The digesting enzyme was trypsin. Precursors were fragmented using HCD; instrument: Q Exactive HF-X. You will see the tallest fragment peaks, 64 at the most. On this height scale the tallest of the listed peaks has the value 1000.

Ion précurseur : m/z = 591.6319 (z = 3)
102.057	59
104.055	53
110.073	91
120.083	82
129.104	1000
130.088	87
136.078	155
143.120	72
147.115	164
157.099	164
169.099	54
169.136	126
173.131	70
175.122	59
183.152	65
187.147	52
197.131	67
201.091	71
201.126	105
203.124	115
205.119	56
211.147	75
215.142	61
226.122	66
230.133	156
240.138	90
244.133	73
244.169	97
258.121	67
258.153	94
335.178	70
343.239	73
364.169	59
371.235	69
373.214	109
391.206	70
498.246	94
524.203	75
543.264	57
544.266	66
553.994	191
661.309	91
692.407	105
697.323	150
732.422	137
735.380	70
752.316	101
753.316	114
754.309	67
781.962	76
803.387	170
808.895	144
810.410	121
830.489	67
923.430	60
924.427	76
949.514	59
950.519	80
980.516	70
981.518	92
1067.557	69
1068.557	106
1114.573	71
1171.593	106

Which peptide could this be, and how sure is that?
#1 GVSDDKGPTIAAYYGMK [0.99]

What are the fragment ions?
mz,ion
104.06,Imm-M
129.10,a2
130.09,y1-17
136.08,Imm-Y
147.12,y1
157.10,b2
226.12,b3-18
244.13,b3
335.18,y3
498.25,y4
661.31,y5
803.39,y7
808.90,y15^2
1114.57,y10
1171.59,y11